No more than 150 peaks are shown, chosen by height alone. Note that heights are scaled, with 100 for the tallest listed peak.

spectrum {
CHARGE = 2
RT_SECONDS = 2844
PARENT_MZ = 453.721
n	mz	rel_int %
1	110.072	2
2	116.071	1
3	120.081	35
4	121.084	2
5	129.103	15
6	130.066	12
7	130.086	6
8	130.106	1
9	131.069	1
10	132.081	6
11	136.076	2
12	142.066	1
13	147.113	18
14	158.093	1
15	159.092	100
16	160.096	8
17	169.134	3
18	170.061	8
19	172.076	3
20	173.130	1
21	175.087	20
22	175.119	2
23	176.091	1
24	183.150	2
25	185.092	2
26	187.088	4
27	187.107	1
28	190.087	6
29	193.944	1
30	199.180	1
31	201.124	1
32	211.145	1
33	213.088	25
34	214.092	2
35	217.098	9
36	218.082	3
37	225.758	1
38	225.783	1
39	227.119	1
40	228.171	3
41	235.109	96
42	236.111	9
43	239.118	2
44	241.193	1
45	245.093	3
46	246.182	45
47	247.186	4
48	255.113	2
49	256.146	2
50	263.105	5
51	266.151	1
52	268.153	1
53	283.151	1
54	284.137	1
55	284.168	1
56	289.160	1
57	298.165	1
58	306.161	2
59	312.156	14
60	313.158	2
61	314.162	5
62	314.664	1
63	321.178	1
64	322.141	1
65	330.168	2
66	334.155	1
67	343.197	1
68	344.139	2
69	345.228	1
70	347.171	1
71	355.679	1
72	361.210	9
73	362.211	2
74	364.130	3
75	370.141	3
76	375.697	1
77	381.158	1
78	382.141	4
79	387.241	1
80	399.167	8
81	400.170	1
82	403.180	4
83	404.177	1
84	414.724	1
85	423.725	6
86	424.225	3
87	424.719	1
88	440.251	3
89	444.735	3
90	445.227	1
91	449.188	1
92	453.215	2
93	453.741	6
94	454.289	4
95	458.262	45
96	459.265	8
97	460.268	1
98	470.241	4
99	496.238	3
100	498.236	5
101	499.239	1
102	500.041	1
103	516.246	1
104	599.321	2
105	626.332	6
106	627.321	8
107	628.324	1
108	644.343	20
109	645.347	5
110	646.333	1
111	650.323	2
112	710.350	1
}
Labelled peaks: y1 = 147.113 | y2 = 246.182 | y3 = 361.210 | y4 = 458.262 | y5 = 644.343 | b2 = 263.105 | b3 = 449.188 | y1-H2O = 129.103 | y1-NH3 = 130.086 | y2-H2O = 228.171 | y3-H2O = 343.197 | y4-H2O = 440.251 | y5-H2O = 626.332 | y5-NH3 = 627.321 | y5-NH3(2+) = 314.162 | b2-H2O = 245.093 | a2 = 235.109 | PD-CO internal = 185.092 | PD internal = 213.088 | FW-CO internal = 306.161 | PDV internal = 312.156 | FW internal = 334.155 | WPD internal = 399.167 | WPDV internal = 498.236 | imm F = 120.081 | imm W = 159.092 | imm F isotope = 121.084 | y1-H2O isotope = 130.106 | imm W isotope = 160.096 | PD internal isotope = 214.092 | a2 isotope = 236.111 | y2 isotope = 247.186 | PDV internal isotope = 313.158 | y5-NH3(2+) isotope = 314.664 | y3 isotope = 362.211 | WPD internal isotope = 400.170 | y4 isotope = 459.265 | y4 2nd isotope = 460.268 | WPDV internal isotope = 499.239 | y5-NH3 isotope = 628.324 | y5 isotope = 645.347
Match: DFWPDVK (prob. 99%)
Modifications: none; Share of listed intensity explained: 75%; Neutral mass: 905.427 Da; Order not fixed by the main ion series: D1-F2

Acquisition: Protease for the digest: trypsin. Fragmentation was done with HCD.